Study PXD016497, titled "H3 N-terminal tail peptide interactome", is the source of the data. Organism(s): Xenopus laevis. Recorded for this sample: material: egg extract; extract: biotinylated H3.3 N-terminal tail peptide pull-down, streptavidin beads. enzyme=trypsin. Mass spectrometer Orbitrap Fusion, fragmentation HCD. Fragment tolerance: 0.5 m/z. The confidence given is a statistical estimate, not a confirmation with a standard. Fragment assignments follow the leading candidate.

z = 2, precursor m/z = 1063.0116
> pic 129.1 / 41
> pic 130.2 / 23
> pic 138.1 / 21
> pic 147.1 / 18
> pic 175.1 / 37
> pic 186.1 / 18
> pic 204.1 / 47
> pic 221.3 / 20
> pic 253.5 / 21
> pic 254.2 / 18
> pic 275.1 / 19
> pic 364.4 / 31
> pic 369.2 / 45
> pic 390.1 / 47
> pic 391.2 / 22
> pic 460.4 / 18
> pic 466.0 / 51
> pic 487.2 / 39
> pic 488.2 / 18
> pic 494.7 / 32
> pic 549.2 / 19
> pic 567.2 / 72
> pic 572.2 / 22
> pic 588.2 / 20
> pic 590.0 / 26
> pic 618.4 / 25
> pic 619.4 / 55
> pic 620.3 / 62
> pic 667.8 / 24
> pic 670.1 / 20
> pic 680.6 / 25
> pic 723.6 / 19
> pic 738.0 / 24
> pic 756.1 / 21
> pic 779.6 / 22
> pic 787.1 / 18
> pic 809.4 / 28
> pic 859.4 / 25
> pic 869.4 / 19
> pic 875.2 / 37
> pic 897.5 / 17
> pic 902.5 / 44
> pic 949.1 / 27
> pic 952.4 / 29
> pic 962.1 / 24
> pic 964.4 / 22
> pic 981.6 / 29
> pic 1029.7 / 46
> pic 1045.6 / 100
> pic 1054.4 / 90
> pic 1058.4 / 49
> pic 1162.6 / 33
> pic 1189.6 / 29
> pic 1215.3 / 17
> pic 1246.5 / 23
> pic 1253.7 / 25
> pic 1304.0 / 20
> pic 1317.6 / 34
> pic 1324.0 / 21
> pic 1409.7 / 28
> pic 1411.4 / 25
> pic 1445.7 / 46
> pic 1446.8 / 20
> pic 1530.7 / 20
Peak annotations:
  129.1 a1
  147.1 y1
  186.1 y2-H2O
  204.1 y2
  369.2 b3
  549.2 y5-H2O
  567.2 y5
  859.4 b7
  1054.4 p-H2O^2+
  1058.4 b9
  1189.6 b10
  1317.6 b11
  1445.7 b12
  1446.8 b12 M+1
  1530.7 a13
Top hit: RPDYAQQQAMQQLTFDGK (almost certain, 99%)
Share of listed intensity explained: 29%
Bond coverage: 9 of 17
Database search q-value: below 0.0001
Residues the ladder does not order: R1-D3, Y4-Q7, Q8-A9, T14-D16